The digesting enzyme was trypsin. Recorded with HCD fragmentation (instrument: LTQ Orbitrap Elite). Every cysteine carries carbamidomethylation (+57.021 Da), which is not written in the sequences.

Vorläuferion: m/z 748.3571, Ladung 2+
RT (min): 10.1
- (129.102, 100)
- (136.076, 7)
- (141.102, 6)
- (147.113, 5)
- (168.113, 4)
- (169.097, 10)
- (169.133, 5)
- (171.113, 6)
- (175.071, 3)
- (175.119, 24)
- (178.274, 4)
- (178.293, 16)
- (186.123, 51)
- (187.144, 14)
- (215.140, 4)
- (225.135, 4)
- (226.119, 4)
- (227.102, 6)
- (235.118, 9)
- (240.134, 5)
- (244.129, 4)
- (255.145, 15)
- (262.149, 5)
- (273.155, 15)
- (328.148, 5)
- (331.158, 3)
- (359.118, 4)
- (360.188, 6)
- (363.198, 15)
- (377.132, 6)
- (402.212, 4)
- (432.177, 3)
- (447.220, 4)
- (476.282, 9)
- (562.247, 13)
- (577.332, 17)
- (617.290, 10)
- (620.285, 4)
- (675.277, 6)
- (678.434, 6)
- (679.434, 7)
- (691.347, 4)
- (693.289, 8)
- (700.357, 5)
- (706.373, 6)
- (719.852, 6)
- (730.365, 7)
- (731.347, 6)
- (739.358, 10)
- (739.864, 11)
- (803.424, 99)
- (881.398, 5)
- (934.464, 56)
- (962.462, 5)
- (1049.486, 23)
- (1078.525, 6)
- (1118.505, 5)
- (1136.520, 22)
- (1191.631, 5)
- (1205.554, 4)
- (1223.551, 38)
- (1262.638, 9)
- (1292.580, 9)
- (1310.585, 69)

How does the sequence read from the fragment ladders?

The precursor's neutral mass is 1494.700 Da, given m/z 748.3571 and charge 2+.

We read the y series from the C-terminus, starting from water plus a proton (19.018):
y1 175.119: +156.101 = R
y2 262.149: +87.030 = S
y3 363.198: +101.049 = T
y4 476.282: +113.084 = L/I
y5 577.332: +101.050 = T
y6 706.373: +129.041 = E
y7 803.424: +97.051 = P
y8 934.464: +131.040 = M
y9 1049.486: +115.022 = D
y10 1136.520: +87.034 = S
y11 1223.551: +87.031 = S
y12 1310.585: +87.034 = S
Remainder from the last y ion to MH+: 185.12 = a gap, perhaps G + K

b series | from N-terminus | start H+ (1.007):
b2 186.123: +185.116 = a gap, perhaps G + K
b3 273.155: +87.032 = S
b4 360.188: +87.033 = S
b5 447.220: +87.032 = S
b6 562.247: +115.027 = D
b7 693.289: +131.042 = M

Sequence with mass gaps: [185.116]SSSDMPETLTSR. L is written for L/I.

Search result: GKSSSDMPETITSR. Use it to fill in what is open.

185.116 Da is GK, whose residues add up to 185.116.
The peptide's calculated mass is 1494.698 Da.

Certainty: 0.99
Fragment assignments: b2-H2O at 168.113; b2-NH3 at 169.097; internal-SS at 175.071; y1 at 175.119; b2 at 186.123; internal-TI-CO at 187.144; internal-TI at 215.140; internal-PE at 227.102; b3-H2O at 255.145; y2 at 262.149; b3 at 273.155; internal-PET at 328.148; b4 at 360.188; y3 at 363.198; internal-SSSD at 377.132; y7^2 at 402.212; b5 at 447.220; y4 at 476.282; b6 at 562.247; y5 at 577.332; b7-H2O at 675.277; b7 at 693.289; y6 at 706.373; y13^2 at 719.852; precursor-H2O^2 at 739.358; precursor-H2O^2 M+1 at 739.864; y7 at 803.424; y8 at 934.464; y9 at 1049.486; y10-H2O at 1118.505; y10 at 1136.520; y11-H2O at 1205.554; y11 at 1223.551; y12-H2O at 1292.580; y12 at 1310.585